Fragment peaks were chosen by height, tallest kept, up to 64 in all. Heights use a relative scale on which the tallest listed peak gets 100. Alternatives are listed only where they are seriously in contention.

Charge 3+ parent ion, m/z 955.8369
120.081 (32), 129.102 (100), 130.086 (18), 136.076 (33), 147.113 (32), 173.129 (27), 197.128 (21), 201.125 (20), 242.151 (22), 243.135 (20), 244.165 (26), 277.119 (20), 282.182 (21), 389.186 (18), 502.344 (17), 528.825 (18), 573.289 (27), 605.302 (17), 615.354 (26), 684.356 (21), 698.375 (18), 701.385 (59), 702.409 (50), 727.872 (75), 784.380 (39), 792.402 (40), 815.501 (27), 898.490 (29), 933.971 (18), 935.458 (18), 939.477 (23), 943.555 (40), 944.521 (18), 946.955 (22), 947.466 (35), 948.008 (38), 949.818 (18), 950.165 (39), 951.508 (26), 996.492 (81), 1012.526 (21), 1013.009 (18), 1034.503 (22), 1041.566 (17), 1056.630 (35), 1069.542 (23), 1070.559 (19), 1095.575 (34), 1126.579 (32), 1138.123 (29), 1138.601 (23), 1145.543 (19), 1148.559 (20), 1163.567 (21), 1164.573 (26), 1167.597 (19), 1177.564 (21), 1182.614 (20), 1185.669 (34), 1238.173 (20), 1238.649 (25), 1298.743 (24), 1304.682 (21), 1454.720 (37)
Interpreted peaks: y1 (147.113), y4 (502.344), y6 (702.409), y7 (815.501), y8 (943.555), y9 (1056.630), y9(2+) (528.825), y10 (1185.669), y11 (1298.743), y19(2+) (1138.123), y21(2+) (1238.173), b2 (277.119), b8 (935.458), b9 (1034.503), b10 (1163.567), b13(2+) (784.380), y1-H2O (129.102), y1-NH3 (130.086), b10-H2O (1145.543), prec-H2O(3+) (949.818), prec-NH3(3+) (950.165), immonium F (120.081), b10 M+1 (1164.573)
Best hit: EFNSLSKEVEFQELEIQLAEKNIK, 99%
Modifications: none | Molecular formula: C128H205N31O43 | Theoretical neutral mass: 2864.4808 Da | Share of listed intensity explained: 38% | Source protein: C4-type zinc ribbon domain-containing protein (Celly_0593, F0RAN5) | Protein positions: 97-120 | Species: Cellulophaga lytica | Observed mass: 2864.489 Da

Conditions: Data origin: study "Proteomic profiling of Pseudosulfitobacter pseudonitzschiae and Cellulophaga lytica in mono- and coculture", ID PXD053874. The study's record names Cellulophaga lytica and Pseudosulfitobacter pseudonitzschiae. Peptides were generated by digestion with trypsin. MS instrument: Orbitrap Exploris 480 | fragmentation: HCD.